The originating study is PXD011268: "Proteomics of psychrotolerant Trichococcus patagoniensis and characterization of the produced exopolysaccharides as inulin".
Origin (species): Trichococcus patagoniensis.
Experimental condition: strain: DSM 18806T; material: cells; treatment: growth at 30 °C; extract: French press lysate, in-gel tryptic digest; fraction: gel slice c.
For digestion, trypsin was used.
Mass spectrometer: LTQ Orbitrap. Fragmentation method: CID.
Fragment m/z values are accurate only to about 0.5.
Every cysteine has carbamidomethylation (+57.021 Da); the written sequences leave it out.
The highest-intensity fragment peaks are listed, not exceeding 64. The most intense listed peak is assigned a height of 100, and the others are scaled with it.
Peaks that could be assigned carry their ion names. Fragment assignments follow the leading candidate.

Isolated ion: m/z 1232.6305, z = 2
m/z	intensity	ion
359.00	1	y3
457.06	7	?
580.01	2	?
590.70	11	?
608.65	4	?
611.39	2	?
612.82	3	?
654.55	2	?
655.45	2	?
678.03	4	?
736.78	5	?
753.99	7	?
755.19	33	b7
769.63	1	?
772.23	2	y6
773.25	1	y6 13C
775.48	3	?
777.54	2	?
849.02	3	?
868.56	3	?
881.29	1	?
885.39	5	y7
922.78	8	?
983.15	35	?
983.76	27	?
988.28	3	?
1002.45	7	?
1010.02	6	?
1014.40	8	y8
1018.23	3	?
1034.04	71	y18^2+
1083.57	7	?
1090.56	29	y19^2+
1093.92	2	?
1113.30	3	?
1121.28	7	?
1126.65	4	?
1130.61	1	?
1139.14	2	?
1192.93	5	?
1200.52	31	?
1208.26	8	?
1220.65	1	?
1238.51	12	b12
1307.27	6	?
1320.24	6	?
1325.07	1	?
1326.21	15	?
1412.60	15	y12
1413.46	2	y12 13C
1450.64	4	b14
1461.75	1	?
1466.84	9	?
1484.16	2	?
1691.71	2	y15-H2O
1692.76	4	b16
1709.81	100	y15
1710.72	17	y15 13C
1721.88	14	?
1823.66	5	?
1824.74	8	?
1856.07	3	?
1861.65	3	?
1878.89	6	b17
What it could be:
1) VANLPIM[Oxidation]PEASVPDEIWQVDPK [almost certain, 99%]
Modifications: oxidation on M7
Monoisotopic mass: 2463.2356 Da
Precursor mass error: +4.4 ppm
Share of listed intensity explained: 51%
Order not fixed by the main ion series: V1-N3, P5-M7, P8-A10, S11-V12, P13-D14, Q18-V19, D20-K22